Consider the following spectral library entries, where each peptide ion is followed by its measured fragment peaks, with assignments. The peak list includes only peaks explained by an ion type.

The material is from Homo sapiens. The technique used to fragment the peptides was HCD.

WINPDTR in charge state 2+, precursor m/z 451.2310
158.09 | 0.012 y1-NH3
159.09 | 0.476 W immonium
175.12 | 0.106 y1
212.10 | 0.010 int. NP
259.14 | 0.016 y2-NH3
272.18 | 0.775 a2
276.17 | 1.000 y2
300.17 | 0.108 b2
325.19 | 0.015 int. INP
374.17 | 0.013 y3-NH3
391.20 | 0.063 y3
397.19 | 0.073 b3-NH3
414.21 | 0.045 b3
471.22 | 0.047 y4-NH3
488.25 | 0.344 y4
584.28 | 0.015 y5-H2O
585.27 | 0.130 y5-NH3
602.29 | 0.926 y5
715.38 | 0.371 y6
Confidence: confident

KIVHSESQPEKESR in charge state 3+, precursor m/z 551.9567
110.07 | 0.273 H immonium
175.12 | 0.204 y1
214.19 | 0.049 a2
262.15 | 0.242 y2
283.18 | 0.227 b5^2
313.26 | 0.044 a3
323.24 | 0.047 b3-H2O
324.17 | 0.057 int. VHS
341.25 | 0.061 b3
347.70 | 0.064 b6^2
354.14 | 0.051 int. HSE
355.20 | 0.056 int. PEK
373.20 | 0.396 y6^2
382.21 | 0.042 b7-H2O^2
391.19 | 0.149 y3
391.21 | 0.063 b7^2
428.71 | 0.057 y7-NH3^2
438.54 | 0.093 y11^3
450.32 | 0.050 a4
453.21 | 0.047 int. VHSE
455.24 | 0.061 b8^2
478.31 | 0.103 b4
519.29 | 0.239 y4
546.28 | 0.055 precursor-NH3^3
546.62 | 0.073 precursor-NH3^3 M+1
588.78 | 0.159 y10^2
648.80 | 0.112 y11-NH3^2
657.31 | 0.436 y11^2
694.39 | 0.053 b6
697.83 | 0.081 y12-H2O^2
706.84 | 0.190 y12^2
728.36 | 0.072 y6-NH3
745.38 | 1.000 y6
763.38 | 0.115 y13^2
781.42 | 0.078 b7
856.42 | 0.067 y7-NH3
873.45 | 0.067 y7
891.48 | 0.043 b8-H2O
909.48 | 0.101 b8
960.47 | 0.146 y8
1089.51 | 0.100 y9
1176.55 | 0.278 y10
Confidence: confident

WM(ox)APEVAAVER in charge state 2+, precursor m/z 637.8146
159.09 | 0.245 W immonium
175.12 | 0.129 y1
191.09 | 0.019 int. M(ox)A-CO
219.08 | 0.024 int. M(ox)A
227.10 | 0.036 int. PE
270.12 | 0.092 b2-CH4SO
304.16 | 0.017 y2
306.13 | 0.060 a2
316.11 | 0.028 b2-H2O
326.17 | 0.029 int. PEV
334.12 | 0.438 b2
341.16 | 0.039 b3-CH4SO
387.15 | 0.029 b3-H2O
397.21 | 0.019 int. APEV
405.16 | 0.187 b3
474.27 | 0.082 y4
545.31 | 0.120 y5
644.38 | 0.144 y6
773.42 | 0.071 y7
870.47 | 1.000 y8
924.48 | 0.025 y9-NH3
941.51 | 0.789 y9
1024.55 | 0.027 y10-CH4SO
1088.55 | 0.077 y10
Confidence: confident

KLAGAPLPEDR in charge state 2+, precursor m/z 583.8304
129.07 | 0.010 int. AG
157.11 | 0.011 y1-H2O
157.13 | 0.011 int. LA-CO
158.09 | 0.022 y1-NH3
175.12 | 0.445 y1
183.15 | 0.024 int. PL-CO
185.13 | 0.012 int. LA
199.11 | 0.015 int. PE-CO
211.14 | 0.024 int. PL
224.18 | 0.088 b2-H2O
225.16 | 0.029 b2-NH3
227.10 | 0.022 int. PE
242.15 | 0.067 int. LAG
242.19 | 0.080 b2
273.12 | 0.013 y2-NH3
285.23 | 0.056 a3
290.15 | 0.247 y2
295.21 | 0.091 b3-H2O
313.19 | 0.052 int. LAGA
313.22 | 0.066 b3
342.13 | 0.058 int. PED
342.25 | 0.021 a4
370.25 | 0.023 b4
413.29 | 0.114 a5
423.27 | 0.018 b5-H2O
441.28 | 0.219 b5
499.22 | 0.113 y4-NH3
516.24 | 0.227 y4
629.32 | 0.018 y5
651.42 | 0.016 b7
726.38 | 1.000 y6
797.42 | 0.089 y7
854.44 | 0.300 y8
925.48 | 0.871 y9
1038.56 | 0.338 y10
Confidence: confident

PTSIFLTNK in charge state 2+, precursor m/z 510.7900
120.08 | 0.929 F immonium
129.10 | 0.458 y1-H2O
130.09 | 0.091 y1-NH3
147.11 | 0.159 y1
171.11 | 0.758 a2
173.13 | 0.059 int. SI-CO
181.10 | 0.107 b2-H2O
199.11 | 0.420 b2
201.12 | 0.119 int. SI
261.16 | 0.325 y2
268.13 | 0.414 b3-H2O
344.20 | 0.069 y3-H2O
348.19 | 0.135 int. SIF
362.20 | 0.568 y3
381.21 | 0.089 b4-H2O
399.22 | 0.095 b4
475.28 | 0.126 y4
622.35 | 0.520 y5
804.45 | 0.118 y7-H2O
805.45 | 0.124 y7-NH3
822.47 | 1.000 y7
923.52 | 0.900 y8
Confidence: confident

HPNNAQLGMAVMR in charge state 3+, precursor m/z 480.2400
110.07 | 0.118 H immonium
143.12 | 0.047 int. LG-CO
158.09 | 0.064 y1-NH3
161.07 | 0.051 int. GM-CO
171.11 | 0.037 int. LG
175.12 | 0.347 y1
189.07 | 0.047 int. GM
200.10 | 0.037 int. AQ
203.09 | 0.019 int. MA
212.10 | 0.049 int. PN
229.09 | 0.036 int. NN
235.12 | 0.291 b2
260.11 | 0.086 int. GMA
267.63 | 0.117 b5^2
289.13 | 0.178 y2-NH3
300.13 | 0.020 int. NNA
302.16 | 0.044 int. LGM
306.16 | 0.130 y2
326.15 | 0.039 int. PNN
331.15 | 0.211 b3-H2O
349.16 | 0.043 b3
359.18 | 0.020 int. GMAV
388.20 | 0.077 b7^2
397.19 | 0.044 int. PNNA
405.23 | 0.243 y3
445.20 | 0.196 b4-H2O
459.24 | 0.021 y4-NH3
463.21 | 0.501 b4
476.27 | 0.717 y4
506.25 | 0.044 a5
516.23 | 0.180 b5-H2O
525.25 | 0.036 int. PNNAQ
534.24 | 0.220 b5
607.31 | 0.305 y5
644.29 | 0.234 b6-H2O
662.30 | 0.395 b6
664.33 | 1.000 y6
777.42 | 0.298 y7
814.40 | 0.032 b8-H2O
832.41 | 0.113 b8
Confidence: confident